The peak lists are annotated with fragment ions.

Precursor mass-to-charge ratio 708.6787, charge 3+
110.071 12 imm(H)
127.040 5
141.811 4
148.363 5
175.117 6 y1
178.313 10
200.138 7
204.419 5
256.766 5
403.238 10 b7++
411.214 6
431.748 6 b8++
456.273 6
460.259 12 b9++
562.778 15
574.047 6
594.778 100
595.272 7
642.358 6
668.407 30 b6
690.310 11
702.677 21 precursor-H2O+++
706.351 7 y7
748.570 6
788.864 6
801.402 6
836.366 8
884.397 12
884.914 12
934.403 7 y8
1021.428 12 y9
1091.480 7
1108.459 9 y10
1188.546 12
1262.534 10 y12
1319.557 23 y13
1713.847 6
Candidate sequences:
1) RVLGQ(+0.98)LHGGPSSC(+125.05)SATGTNR (confidence 0.85)
PTMs: deamidation on Q5 and N-ethylmaleimide on C13
Molecular formula: C86H142N30O31S
Calculated monoisotopic mass: 2123.0178 Da
Error: -1.7 ppm
Bond coverage: 9 of 19
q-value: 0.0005

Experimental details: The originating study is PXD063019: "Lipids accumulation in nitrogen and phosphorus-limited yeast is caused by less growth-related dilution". Species in the dataset: Yarrowia lipolytica and Rhodotorula toruloides. Sample details: strain: IFO0880; material: cells; method: label-free data-dependent acquisition, Orbitrap Fusion Lumos. The protein sample was treated with trypsin for digestion. Fragmentation technique: HCD.